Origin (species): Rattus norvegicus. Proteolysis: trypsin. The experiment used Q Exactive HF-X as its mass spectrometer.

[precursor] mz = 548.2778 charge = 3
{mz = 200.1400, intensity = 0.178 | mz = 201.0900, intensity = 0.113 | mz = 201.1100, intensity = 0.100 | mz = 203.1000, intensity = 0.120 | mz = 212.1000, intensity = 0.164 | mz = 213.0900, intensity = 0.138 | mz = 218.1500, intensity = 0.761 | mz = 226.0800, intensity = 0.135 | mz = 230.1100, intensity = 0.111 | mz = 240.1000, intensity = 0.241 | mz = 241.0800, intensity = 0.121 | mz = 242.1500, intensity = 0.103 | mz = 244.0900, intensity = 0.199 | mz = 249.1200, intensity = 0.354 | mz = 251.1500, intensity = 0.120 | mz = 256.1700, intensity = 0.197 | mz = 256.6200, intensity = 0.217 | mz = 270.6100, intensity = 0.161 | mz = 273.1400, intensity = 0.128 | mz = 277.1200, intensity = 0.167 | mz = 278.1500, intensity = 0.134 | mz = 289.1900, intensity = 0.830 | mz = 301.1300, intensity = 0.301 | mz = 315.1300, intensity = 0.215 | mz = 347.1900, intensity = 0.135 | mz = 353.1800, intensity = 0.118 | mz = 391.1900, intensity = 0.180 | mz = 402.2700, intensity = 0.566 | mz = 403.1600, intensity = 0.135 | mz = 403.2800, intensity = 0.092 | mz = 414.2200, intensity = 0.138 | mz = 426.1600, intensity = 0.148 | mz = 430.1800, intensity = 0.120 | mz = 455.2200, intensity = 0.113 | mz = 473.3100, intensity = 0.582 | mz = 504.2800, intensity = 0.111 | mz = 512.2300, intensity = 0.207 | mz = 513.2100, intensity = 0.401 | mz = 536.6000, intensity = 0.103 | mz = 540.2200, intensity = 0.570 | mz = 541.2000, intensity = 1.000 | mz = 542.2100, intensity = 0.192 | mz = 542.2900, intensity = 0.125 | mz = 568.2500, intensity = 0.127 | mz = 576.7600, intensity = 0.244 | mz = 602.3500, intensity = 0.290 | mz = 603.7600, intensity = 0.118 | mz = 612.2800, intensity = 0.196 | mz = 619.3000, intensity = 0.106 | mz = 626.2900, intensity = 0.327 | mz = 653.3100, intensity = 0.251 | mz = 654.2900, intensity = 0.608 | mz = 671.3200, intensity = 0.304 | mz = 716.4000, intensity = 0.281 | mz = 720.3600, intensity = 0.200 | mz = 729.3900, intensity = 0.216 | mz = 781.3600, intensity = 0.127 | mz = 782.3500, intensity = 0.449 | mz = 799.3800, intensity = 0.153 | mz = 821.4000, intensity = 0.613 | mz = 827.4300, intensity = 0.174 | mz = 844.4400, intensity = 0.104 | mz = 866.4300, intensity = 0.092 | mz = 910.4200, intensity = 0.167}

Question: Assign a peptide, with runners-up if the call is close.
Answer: QEYHIQQNEALAAK (0.99)

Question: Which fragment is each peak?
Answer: b4-NH3 541.20, y3 289.19, y2 218.15, b5-NH3 654.29, y5 473.31, b4-H2O 540.22, y4 402.27, b6-NH3 782.35, b5 671.32, int(YH) 301.13, y6 602.35, y7 716.40, b5-H2O 653.31, b9-H2O++ 576.76, b2-H2O 240.10, int(NEA) 315.13, b8-H2O++ 512.23, b10-H2O++ 612.28, b6-H2O++ 391.19, y2-H2O 200.14, y8-NH3 827.43, b7-NH3 910.42, b4-H2O++ 270.61, b6 799.38, y8-NH3++ 414.22, b3-H2O 403.16, b6-H2O 781.36, b2-NH3 241.08, int(HI) 251.15, b7-H2O++ 455.22, a2 230.11, y8 844.44, int(IQ) 242.15